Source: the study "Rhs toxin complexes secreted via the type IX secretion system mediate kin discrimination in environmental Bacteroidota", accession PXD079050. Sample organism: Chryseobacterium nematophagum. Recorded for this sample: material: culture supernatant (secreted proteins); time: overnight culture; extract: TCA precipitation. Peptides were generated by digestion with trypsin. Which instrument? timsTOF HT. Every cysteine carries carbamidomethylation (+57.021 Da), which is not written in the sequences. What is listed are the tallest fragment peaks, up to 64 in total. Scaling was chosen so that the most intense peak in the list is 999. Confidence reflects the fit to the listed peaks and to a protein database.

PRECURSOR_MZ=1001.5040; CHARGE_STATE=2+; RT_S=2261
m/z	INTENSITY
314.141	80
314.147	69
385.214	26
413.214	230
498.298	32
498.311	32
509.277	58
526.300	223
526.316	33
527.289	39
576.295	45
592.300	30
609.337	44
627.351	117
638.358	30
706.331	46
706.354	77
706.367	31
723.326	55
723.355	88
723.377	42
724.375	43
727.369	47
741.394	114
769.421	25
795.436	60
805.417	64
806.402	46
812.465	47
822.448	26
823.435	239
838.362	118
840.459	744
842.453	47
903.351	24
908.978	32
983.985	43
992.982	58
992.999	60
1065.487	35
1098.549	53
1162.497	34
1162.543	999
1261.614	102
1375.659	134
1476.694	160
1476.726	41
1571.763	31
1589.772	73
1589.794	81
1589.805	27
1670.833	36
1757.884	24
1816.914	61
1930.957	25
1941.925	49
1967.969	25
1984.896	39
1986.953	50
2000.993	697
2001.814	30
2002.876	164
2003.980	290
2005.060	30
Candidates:
#1 ANQVITNVPNIDM[+15.9949]NSDLK | 0.99
Modified residues: oxidation on M13
Chemical formula: C83H140N24O31S
Error: +4.9 ppm
Cleavages seen: 12 of 17
From protein: RagB/SusD family nutrient uptake outer membrane protein (D1632_13010, A0A3M7L919)
Location: 114-131
Taxon: Chryseobacterium nematophagum
Peak annotations: 314.15 = b(3) | 413.21 = b(4) | 509.28 = b(5)-NH3 | 526.30 = b(5) | 576.30 = y(5) | 609.34 = b(6)-H2O | 627.35 = b(6) | 723.33 = y(6) | 723.38 = b(7)-H2O | 724.38 = b(7)-NH3 | 741.39 = b(7) | 812.47 = a(8) | 822.45 = b(8)-H2O | 823.44 = b(8)-NH3 | 838.36 = y(7) | 840.46 = b(8) | 992.98 = precursor-NH3^2 | 1065.49 = y(9) | 1098.55 = y(10)-CH4SO | 1162.54 = y(10) | 1261.61 = y(11) | 1375.66 = y(12) | 1476.69 = y(13) | 1571.76 = y(14)-H2O | 1589.79 = y(14) | 1670.83 = y(15)-H2O | 1816.91 = y(16) | 1930.96 = y(17)